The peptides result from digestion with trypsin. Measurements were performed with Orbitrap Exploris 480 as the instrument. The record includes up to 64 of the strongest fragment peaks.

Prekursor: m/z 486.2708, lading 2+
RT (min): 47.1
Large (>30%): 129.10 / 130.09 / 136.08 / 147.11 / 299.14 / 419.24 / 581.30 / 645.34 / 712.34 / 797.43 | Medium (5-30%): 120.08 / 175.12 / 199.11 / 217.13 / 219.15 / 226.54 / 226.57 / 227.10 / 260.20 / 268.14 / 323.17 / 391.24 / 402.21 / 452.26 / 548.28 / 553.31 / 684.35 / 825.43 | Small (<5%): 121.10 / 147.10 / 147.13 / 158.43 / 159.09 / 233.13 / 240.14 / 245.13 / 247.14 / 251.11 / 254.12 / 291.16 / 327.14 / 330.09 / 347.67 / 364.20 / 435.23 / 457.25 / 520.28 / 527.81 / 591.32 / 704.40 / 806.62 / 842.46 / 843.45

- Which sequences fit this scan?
  (pyro)-QRIAEMIK
Confidence: 99%

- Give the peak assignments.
  - b6, 712.34
- b5, 581.30
- y1, 147.11
- y1-NH3, 130.09
- a7, 797.43
- y1-H2O, 129.10
- b7, 825.43
- a6, 684.35
- y2, 260.20
- b4, 452.26
- b2, 268.14
- a5, 553.31
- y3, 391.24
- int. MI-CO, 217.13
- y6, 704.40
- y4, 520.28
- b3-NH3, 364.20
- y5, 591.32
- int. MI, 245.13
- b5 2+, 291.16
- b4-NH3, 435.23
- b2-NH3, 251.11
- b6-H2O 2+, 347.67
- a2, 240.14